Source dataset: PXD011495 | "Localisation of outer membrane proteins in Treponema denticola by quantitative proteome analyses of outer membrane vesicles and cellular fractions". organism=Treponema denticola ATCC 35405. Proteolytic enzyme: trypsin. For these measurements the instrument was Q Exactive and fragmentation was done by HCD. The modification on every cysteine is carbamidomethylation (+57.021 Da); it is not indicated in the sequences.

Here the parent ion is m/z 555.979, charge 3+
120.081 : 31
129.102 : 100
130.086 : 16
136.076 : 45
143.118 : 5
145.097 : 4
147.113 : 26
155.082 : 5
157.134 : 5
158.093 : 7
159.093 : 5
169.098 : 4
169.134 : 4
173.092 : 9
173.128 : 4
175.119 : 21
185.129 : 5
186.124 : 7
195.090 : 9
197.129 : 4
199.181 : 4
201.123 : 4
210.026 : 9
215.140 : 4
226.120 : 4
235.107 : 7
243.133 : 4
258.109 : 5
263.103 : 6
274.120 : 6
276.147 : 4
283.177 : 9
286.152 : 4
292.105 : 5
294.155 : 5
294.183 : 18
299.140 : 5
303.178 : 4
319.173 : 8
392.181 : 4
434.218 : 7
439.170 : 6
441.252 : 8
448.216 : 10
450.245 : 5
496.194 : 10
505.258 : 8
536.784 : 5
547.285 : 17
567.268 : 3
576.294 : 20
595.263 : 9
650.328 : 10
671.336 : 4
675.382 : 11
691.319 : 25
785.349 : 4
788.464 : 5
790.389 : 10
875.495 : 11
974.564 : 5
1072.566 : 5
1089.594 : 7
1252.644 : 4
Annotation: 136.076 is imm(Y); 158.093 is y1-NH3; 175.119 is y1; 283.177 is b3-H2O; 319.173 is y3; 392.181 is internal-LYD; 448.216 is y4; 536.784 is y10-NH3²⁺; 547.285 is y5; 675.382 is y6; 788.464 is y7; 875.495 is y8; 974.564 is y9; 1072.566 is y10-NH3; 1089.594 is y10
Rank 1: KTALYDVSLKVESGR [very strong]
Molecular formula: C73H124N20O24 | Calculated monoisotopic mass: 1664.9097 Da | Share of listed intensity explained: 26% | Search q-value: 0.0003 | From protein: ABC transporter, ATP-binding protein (TDE_0167, Q73RC3) | Location: 18-32 | Taxon: Treponema denticola | Order taken from the database: K1-Y5, S13-G14